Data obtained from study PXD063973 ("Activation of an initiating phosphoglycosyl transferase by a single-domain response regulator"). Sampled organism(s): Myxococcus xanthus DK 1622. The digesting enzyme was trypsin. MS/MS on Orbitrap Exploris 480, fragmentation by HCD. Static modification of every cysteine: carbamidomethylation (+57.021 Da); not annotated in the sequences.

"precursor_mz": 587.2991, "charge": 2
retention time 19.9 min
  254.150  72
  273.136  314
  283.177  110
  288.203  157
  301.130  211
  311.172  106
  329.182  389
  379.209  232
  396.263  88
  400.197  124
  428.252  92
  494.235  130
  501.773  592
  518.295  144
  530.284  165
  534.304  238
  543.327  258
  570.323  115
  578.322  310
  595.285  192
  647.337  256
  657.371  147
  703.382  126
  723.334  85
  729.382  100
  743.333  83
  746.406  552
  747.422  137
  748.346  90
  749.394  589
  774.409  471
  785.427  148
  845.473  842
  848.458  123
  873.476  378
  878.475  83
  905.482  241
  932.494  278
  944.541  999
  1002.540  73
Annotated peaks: 703.38 [y6+] | 774.41 [y7+] | 873.48 [y8+] | 530.28 [y9++] | 301.13 [b2+] | 400.20 [b3+] | 273.14 [a2+]
Peptide call: NWVAQEAISR, 50%
Precursor neutral mass: 1172.584 Da